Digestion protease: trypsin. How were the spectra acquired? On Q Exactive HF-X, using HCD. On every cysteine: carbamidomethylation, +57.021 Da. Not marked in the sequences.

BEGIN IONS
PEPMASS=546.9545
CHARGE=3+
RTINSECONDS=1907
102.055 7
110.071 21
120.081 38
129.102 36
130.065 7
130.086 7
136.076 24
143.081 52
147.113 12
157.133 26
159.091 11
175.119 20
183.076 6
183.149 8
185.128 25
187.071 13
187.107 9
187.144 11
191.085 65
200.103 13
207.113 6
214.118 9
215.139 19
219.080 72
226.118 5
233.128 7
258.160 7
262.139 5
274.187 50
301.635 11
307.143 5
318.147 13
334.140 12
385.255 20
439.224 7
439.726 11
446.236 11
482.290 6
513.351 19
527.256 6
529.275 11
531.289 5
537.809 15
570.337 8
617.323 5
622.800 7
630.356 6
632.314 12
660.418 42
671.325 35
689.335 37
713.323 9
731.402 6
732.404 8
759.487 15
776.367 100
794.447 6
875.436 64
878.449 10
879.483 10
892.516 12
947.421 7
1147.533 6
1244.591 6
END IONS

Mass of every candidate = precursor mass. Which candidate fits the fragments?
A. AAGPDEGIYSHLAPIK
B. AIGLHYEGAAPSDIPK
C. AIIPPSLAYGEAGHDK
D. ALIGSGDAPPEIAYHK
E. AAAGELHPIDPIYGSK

Pick C, AIIPPSLAYGEAGHDK. Counting the matched b and y ions gives 3 for A, 2 for B, 11 for C, 3 for D and 3 for E.

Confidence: 99%
Peak identities: 129.102: y1-H2O, 671.325: y13(2+), 157.133: a2, 185.128: b2, 136.076: immonium Y, 110.071: immonium H, 200.103: y3(2+), 147.113: y1, 713.323: y7, 130.086: y1-NH3, 947.421: y9, 622.800: y12(2+), 102.055: immonium E, 1244.591: y12, 1147.533: y11, 527.256: y5, 262.139: y2